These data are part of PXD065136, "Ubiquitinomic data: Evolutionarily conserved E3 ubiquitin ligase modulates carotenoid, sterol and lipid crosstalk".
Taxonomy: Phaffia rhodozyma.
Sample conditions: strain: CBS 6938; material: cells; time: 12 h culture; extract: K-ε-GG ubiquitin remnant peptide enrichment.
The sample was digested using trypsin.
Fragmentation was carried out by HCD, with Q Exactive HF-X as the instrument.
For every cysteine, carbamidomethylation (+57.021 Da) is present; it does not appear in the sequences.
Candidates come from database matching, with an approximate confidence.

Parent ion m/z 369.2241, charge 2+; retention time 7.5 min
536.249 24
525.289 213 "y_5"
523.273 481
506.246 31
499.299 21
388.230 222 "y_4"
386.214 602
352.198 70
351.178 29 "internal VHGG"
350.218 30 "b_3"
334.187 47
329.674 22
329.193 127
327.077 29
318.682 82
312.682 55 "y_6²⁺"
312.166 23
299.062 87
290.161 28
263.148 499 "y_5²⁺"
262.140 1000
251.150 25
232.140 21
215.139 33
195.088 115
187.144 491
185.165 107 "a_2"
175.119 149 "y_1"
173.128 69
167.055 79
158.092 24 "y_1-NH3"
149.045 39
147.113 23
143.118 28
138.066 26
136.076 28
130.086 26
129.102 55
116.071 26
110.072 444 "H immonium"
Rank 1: LVHGGVR
ID confidence: strong, 95%
Monoisotopic mass: 736.4344 Da
Bonds covered: 4 of 6
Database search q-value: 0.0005
Measured neutral mass: 736.434 Da
Order not shown by the fragments: G4-V6
Another precursor seems to contribute: TIHGPGR (2+, m/z 369.21): 215.139 (b_2), 232.140 (y_2), 329.193 (y_3), 352.198 (b_3), 386.214 (y_4), 523.273 (y_5)